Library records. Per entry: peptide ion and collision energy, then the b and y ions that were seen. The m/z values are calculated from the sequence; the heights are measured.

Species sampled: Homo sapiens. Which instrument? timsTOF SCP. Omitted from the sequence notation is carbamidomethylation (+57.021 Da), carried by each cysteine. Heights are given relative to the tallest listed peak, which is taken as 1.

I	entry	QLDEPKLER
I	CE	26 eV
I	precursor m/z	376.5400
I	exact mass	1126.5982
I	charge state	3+
MZ | rel_int | label
---: | ---: | ---:
273.174 | 0.155 | y_4 2+
304.162 | 0.314 | y_2
321.700 | 0.540 | y_5 2+
417.246 | 1.000 | y_3
443.735 | 0.279 | y_7 2+
486.219 | 0.160 | b_4
500.277 | 0.183 | y_8 2+
545.341 | 0.423 | y_4
583.272 | 0.150 | b_5
642.393 | 0.538 | y_5
771.436 | 0.171 | y_6
886.463 | 0.181 | y_7

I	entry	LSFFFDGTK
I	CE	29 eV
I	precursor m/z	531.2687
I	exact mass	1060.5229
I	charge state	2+
MZ | rel_int | label
---: | ---: | ---:
305.182 | 0.453 | y_3
420.209 | 1.000 | y_4
567.277 | 0.926 | y_5
714.346 | 0.610 | y_6
814.377 | 0.663 | b_7
861.414 | 0.958 | y_7
948.446 | 0.547 | y_8

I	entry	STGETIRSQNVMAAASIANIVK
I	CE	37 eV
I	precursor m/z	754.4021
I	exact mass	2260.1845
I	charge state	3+
MZ | rel_int | label
---: | ---: | ---:
246.181 | 0.288 | y_2
375.151 | 0.458 | b_4
473.308 | 0.759 | y_4
480.741 | 0.448 | b_9 2+
537.762 | 1.000 | b_10 2+
544.345 | 0.328 | y_5
587.297 | 0.391 | b_11 2+
589.283 | 0.378 | b_6
652.817 | 0.234 | b_12 2+
657.429 | 0.445 | y_6
688.335 | 0.090 | b_13 2+
744.461 | 0.388 | y_7
745.384 | 0.391 | b_7
759.372 | 0.425 | b_15 2+
815.499 | 0.271 | y_8
836.962 | 0.097 | y_16 2+
886.536 | 0.318 | y_9
944.028 | 0.304 | y_18 2+
957.573 | 0.271 | y_10
1074.517 | 0.207 | b_10
1088.613 | 0.284 | y_11
1173.586 | 0.120 | b_11
1375.663 | 0.204 | b_13

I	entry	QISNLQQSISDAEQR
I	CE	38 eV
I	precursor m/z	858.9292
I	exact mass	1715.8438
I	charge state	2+
MZ | rel_int | label
---: | ---: | ---:
242.150 | 0.649 | b_2
303.178 | 0.530 | y_2
329.182 | 0.906 | b_3
432.220 | 0.590 | y_3
443.225 | 0.735 | b_4
503.257 | 0.752 | y_4
556.309 | 0.837 | b_5
618.284 | 0.684 | y_5
684.367 | 0.085 | b_6
705.316 | 1.000 | y_6
818.400 | 0.675 | y_7
905.432 | 0.727 | y_8
1012.542 | 0.461 | b_9
1033.491 | 0.461 | y_9
1161.549 | 0.564 | y_10
1214.601 | 0.812 | b_11
1388.676 | 0.513 | y_12
1475.708 | 0.350 | y_13

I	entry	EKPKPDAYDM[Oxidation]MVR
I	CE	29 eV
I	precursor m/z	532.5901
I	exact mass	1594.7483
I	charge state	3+
MZ | rel_int | label
---: | ---: | ---:
274.187 | 0.575 | y_2
405.228 | 0.481 | y_3
415.680 | 1.000 | y_6 2+
552.263 | 0.332 | y_4
557.239 | 0.657 | y_9 2+
621.286 | 0.437 | y_10 2+
667.290 | 0.563 | y_5
669.813 | 0.453 | y_11 2+
695.372 | 0.348 | b_6
766.409 | 0.442 | b_7
830.354 | 0.354 | y_6
901.391 | 0.287 | y_7
1113.470 | 0.481 | y_9

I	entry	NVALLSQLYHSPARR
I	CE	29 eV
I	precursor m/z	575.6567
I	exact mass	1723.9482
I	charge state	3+
MZ | rel_int | label
---: | ---: | ---:
214.119 | 0.312 | b_2
285.156 | 0.566 | b_3
331.220 | 0.319 | y_2
398.240 | 0.349 | b_4
443.736 | 0.405 | y_7 2+
499.310 | 0.220 | y_4
500.278 | 0.710 | y_8 2+
511.324 | 0.240 | b_5
564.307 | 0.303 | y_9 2+
570.314 | 0.342 | b_10 2+
586.342 | 0.217 | y_5
607.823 | 0.572 | y_10 2+
664.365 | 0.444 | y_11 2+
720.907 | 0.536 | y_12 2+
723.401 | 0.220 | y_6
756.426 | 1.000 | y_13 2+

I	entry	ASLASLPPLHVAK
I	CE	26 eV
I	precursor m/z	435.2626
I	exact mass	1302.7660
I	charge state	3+
MZ | rel_int | label
---: | ---: | ---:
272.160 | 1.000 | b_3
317.218 | 0.560 | y_3
381.237 | 0.858 | y_7 2+
454.277 | 0.403 | y_4
567.361 | 0.485 | y_5
573.356 | 0.067 | y_11 2+
664.414 | 0.313 | y_6
761.467 | 0.798 | y_7
961.583 | 0.216 | y_9

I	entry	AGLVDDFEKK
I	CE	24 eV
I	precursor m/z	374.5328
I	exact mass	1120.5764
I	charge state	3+
MZ | rel_int | label
---: | ---: | ---:
242.150 | 0.660 | b_3
404.250 | 0.733 | y_3
440.724 | 0.713 | y_7 2+
525.777 | 1.000 | y_9 2+
551.319 | 0.507 | y_4
666.346 | 0.267 | y_5
781.373 | 0.874 | y_6
880.441 | 0.260 | y_7

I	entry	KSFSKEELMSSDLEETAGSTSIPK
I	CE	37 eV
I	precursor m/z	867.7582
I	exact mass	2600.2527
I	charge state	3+
MZ | rel_int | label
---: | ---: | ---:
244.166 | 0.492 | y_2
357.250 | 0.532 | y_3
431.237 | 0.393 | y_9 2+
444.282 | 0.492 | y_4
450.235 | 0.408 | b_4
495.759 | 0.488 | y_10 2+
540.773 | 0.537 | b_9 2+
545.329 | 0.279 | y_5
578.330 | 0.303 | b_5
584.289 | 0.796 | b_10 2+
616.822 | 0.612 | y_12 2+
627.805 | 0.691 | b_11 2+
632.361 | 0.244 | y_6
685.319 | 0.761 | b_12 2+
689.383 | 0.383 | y_7
707.372 | 0.343 | b_6
741.861 | 0.522 | b_13 2+
760.420 | 0.328 | y_8
761.368 | 0.229 | y_15 2+
806.382 | 0.488 | b_14 2+
836.415 | 0.323 | b_7
861.468 | 0.672 | y_9
870.903 | 0.527 | b_15 2+
921.427 | 0.691 | b_16 2+
949.499 | 0.244 | b_8
956.946 | 1.000 | b_17 2+
985.457 | 0.413 | b_18 2+
990.510 | 0.363 | y_10
1080.539 | 0.189 | b_9
1119.553 | 0.602 | y_11
1123.012 | 0.194 | b_21 2+
1179.554 | 0.234 | b_22 2+
1232.637 | 0.289 | y_12
1347.664 | 0.050 | y_13

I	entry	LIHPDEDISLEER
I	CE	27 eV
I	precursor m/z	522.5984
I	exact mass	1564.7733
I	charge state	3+
MZ | rel_int | label
---: | ---: | ---:
273.648 | 0.174 | y_4 2+
304.162 | 0.191 | y_2
364.234 | 0.260 | b_3
373.706 | 0.142 | y_6 2+
410.695 | 0.156 | b_7 2+
433.204 | 0.505 | y_3
467.237 | 0.138 | b_8 2+
510.753 | 0.149 | b_9 2+
546.288 | 0.467 | y_4
553.254 | 0.135 | y_9 2+
567.295 | 0.172 | b_10 2+
576.314 | 0.058 | b_5
601.780 | 0.135 | y_10 2+
633.320 | 1.000 | y_5
705.357 | 0.184 | b_6
746.404 | 0.088 | y_6
820.384 | 0.537 | b_7
933.468 | 0.235 | b_8
1020.500 | 0.071 | b_9
1133.584 | 0.040 | b_10